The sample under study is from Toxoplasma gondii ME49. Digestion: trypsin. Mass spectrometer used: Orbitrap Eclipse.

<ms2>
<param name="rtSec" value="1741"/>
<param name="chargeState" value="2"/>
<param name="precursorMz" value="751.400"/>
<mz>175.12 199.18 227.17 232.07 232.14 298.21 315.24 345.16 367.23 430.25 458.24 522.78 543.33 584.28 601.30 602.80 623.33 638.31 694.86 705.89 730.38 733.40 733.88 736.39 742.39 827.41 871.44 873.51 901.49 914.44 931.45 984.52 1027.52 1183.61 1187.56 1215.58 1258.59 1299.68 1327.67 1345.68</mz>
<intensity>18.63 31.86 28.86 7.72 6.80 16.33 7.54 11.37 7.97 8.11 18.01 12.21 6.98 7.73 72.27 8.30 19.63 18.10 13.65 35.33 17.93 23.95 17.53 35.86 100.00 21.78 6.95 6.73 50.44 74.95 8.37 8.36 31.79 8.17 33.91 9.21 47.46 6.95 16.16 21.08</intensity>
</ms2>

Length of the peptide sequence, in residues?
It contains 14 residues.

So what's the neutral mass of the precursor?
Using (m/z − 1.00728) × 2, the mass is 1500.785 Da.

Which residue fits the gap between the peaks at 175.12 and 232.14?
Subtraction gives 57.02, which matches the residue mass of glycine (G) (57.02).

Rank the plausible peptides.
  LLAC(cam)ISSRPGQSGR (99%)

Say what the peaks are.
y(1) 175.12, y(2) 232.14, y(6) 601.30, y(10)++ 522.78, y(11)++ 602.80, y(12)++ 638.31, y(13)++ 694.86, b(2) 227.17, b(3) 298.21, b(4) 458.24, b(8) 901.49, b(11) 1183.61, b(13) 1327.67, y(6)-NH3 584.28, y(8)-NH3 827.41, y(9)-NH3 914.44, y(10)-NH3 1027.52, y(11)-NH3 1187.56, y(12)-NH3 1258.59, a(2) 199.18, a(4) 430.25, a(13) 1299.68, parent-H2O++ 742.39, int. AC(cam) 232.07, int. LAC(cam) 345.16

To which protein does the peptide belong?
40S ribosomal protein S8 (RPS8, A0A125YN52), residues 168 to 181.

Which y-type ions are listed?
y1, y2, y6, y10, y11, y12 and y13.

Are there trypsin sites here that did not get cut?
No.